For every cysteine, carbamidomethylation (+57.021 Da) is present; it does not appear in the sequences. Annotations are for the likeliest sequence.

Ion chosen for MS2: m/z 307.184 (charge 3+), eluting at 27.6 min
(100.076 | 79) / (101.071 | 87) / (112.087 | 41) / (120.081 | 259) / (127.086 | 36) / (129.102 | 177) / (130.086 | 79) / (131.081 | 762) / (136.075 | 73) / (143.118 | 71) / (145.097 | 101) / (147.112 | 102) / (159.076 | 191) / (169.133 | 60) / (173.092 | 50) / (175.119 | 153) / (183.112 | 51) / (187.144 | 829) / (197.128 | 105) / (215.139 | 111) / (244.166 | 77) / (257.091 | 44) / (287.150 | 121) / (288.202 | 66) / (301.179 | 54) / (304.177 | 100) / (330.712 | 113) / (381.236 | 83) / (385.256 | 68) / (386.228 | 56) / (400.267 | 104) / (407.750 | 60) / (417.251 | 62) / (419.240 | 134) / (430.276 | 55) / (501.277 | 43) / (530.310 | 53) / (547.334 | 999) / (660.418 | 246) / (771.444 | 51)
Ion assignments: 147.112 (y1), 244.166 (y2), 400.267 (y3), 547.334 (y4), 660.418 (y5), 330.712 (y5²⁺), 381.236 (y6²⁺), 159.076 (b2), 129.102 (y1-H2O), 130.086 (y1-NH3), 530.310 (y4-NH3), 407.750 (y7-H2O²⁺), 131.081 (a2), 301.179 (parent-H2O³⁺), 145.097 (internal AT-CO), 173.092 (internal AT), 187.144 (internal TL-CO), 197.128 (internal TL-H2O), 215.139 (internal TL), 304.177 (internal FR), 112.087 (immonium R-NH3), 120.081 (immonium F)
Interpretation: SATLFRPK, confident, 99%
Formula: C42H70N12O11
Calculated monoisotopic mass: 918.5287 Da
Intensity explained: 78%
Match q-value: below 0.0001
Source protein: Serine hydroxymethyltransferase (AXG93_3384s1220, A0A176WEH5)
Protein positions: 225-232
Protein's organism: Marchantia polymorpha
Observed mass: 918.530 Da

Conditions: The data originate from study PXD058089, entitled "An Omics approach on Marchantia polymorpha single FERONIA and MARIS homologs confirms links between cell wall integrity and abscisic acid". The sample was prepared from Marchantia polymorpha. Experimental condition: run type: fraction series; material: thallus with rhizoids; pooled conditions: Tak-1, Tak-2, Mpfer-1, Mpmri-1; extract: strong cation exchange fractionation; fraction: SCX fraction 8. Enzymatic digestion was performed using trypsin. Measured on Q Exactive Plus (HCD).